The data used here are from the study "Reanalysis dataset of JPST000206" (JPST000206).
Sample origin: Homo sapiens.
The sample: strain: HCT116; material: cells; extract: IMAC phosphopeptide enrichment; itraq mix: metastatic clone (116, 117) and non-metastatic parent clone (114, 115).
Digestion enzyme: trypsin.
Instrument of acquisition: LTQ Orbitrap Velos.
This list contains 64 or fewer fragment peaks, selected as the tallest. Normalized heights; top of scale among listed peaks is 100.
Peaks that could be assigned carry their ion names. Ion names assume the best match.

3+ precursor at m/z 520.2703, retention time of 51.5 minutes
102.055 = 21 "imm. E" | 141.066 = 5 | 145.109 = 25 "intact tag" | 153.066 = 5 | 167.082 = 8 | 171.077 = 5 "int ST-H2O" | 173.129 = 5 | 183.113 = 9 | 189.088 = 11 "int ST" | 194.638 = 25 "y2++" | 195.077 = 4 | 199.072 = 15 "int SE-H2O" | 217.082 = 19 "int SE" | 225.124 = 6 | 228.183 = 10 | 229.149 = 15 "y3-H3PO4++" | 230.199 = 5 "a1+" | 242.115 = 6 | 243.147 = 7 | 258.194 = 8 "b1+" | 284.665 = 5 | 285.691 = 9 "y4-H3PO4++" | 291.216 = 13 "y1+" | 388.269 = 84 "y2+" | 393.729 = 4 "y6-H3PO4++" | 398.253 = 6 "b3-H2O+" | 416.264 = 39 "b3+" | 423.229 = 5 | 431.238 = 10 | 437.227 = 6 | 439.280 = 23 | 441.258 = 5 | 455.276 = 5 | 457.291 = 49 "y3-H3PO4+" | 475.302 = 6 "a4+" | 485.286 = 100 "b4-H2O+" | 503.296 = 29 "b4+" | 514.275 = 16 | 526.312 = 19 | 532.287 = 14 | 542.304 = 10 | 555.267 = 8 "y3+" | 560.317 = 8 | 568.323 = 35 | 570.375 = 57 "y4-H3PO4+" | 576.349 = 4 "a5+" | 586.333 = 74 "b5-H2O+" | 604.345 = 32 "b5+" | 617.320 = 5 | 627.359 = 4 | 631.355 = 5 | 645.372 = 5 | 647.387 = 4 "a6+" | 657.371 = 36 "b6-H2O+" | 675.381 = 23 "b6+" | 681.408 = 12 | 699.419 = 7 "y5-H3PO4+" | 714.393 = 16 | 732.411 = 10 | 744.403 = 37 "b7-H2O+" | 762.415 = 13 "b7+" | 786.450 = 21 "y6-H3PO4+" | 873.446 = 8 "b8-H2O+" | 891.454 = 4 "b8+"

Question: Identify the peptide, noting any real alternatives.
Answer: [iTRAQ4plex]-LSASTASELS[Phospho]PK[iTRAQ4plex]
Assignment confidence: 0.99
Also possible: none

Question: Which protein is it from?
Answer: MAP7 domain-containing protein 1 (MAP7D1, Q3KQU3), residues 451 to 462.